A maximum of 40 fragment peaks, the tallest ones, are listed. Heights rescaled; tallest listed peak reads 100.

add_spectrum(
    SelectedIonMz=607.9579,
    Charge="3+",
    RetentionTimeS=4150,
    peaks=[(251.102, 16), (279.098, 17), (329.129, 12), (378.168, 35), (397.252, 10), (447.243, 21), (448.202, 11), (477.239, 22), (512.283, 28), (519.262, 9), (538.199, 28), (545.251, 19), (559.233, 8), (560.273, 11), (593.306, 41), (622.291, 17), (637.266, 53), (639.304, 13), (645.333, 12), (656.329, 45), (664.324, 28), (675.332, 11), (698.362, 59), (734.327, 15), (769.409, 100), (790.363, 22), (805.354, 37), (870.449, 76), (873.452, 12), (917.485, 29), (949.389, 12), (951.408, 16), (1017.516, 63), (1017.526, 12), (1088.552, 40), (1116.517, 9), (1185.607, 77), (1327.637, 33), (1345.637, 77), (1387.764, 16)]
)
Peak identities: 397.252 y3+ +LHK, 512.283 y4+ +D, 698.362 y5+ +W, 870.449 y7+ +TA, 1017.516 y8+ +F, 1088.552 y9+ +A, 1185.607 y10+ +P, 593.306 y10++, 1345.637 y11+ +C[Carbamidomethyl], 279.098 b2+ +YD, 378.168 b3+ +V, 477.239 b4+ +V, 637.266 b5+ +C[Carbamidomethyl], 805.354 b7+ +PA, 1327.637 y11-H2O+, 251.102 a2+, 329.129 internal C[Carbamidomethyl]PA
Best hit: YDVVC[Carbamidomethyl]PAFTAWDLHK [99%]
Modified residues: carbamidomethylation on C5
Calculated monoisotopic mass: 1820.8556 Da
Mass error: -2.0 ppm
Intensity explained: 59%
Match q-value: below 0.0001
Source protein: Proline iminopeptidase (EDS130_LOCUS36820, A0A816DWI2)
Location: 279-293
Measured neutral mass: 1820.852 Da

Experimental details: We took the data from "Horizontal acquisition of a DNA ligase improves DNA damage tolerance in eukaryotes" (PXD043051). Origin (species): Adineta vaga. Sample conditions: material: whole animal soluble protein extract. The digestion used trypsin. Instrument of acquisition: timsTOF Pro.